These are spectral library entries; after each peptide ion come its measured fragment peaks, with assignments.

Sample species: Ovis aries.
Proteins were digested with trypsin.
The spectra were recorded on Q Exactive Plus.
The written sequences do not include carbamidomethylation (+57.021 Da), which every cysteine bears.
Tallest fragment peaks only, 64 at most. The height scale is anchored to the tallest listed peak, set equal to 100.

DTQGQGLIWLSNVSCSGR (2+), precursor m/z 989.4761
136.0755  5
138.0545  10
159.0915  8 <immonium W>
171.1123  4 <int(GL)>
175.1191  11 <y_1>
183.1481  4
186.0878  7 <int(QG)>
199.0712  8 <b_2-H2O>
201.1234  7 <int(LS)>
204.0865  6
211.1443  4
216.0974  3
217.0819  5 <b_2>
229.1179  4
230.1136  5 <int(TQ)>
243.1085  5 <int(GQG)>
296.1329  3
297.1176  4
314.1459  5 <int(QGQ)>
319.1726  6 <y_3>
327.1305  7 <b_3-H2O>
354.1374  7
384.1519  5 <b_4-H2O>
402.1618  6 <b_4>
439.2311  4
452.2516  4
467.2242  5
470.2626  5
479.2027  5 <y_4>
530.2178  3 <b_5>
566.2350  28 <y_5>
569.2305  5 <b_6-H2O>
570.2176  5 <b_6-NH3>
587.2405  9 <b_6>
598.3561  27
655.3086  5
665.2963  12 <y_6>
682.3118  10 <b_7-H2O>
691.2796  4
700.3263  10 <b_7>
776.4016  5
779.3459  13 <y_7>
795.3978  4 <b_8-H2O>
796.3850  5 <b_8-NH3>
866.3767  52 <y_8>
875.4697  3
914.4982  13
979.4600  45 <y_9>
991.5025  6
1054.4263  7
1137.5453  8
1147.5380  5 <y_10-H2O>
1148.5303  7
1165.5406  100 <y_10>
1271.6591  4
1278.6243  58 <y_11>
1325.6201  8
1391.7244  11
1392.7035  7
1448.7283  40 <y_13>
1472.6624  4
1473.6975  4
1576.7808  5 <y_14>
1633.8065  13 <y_15>
Confidence in the match: 0.99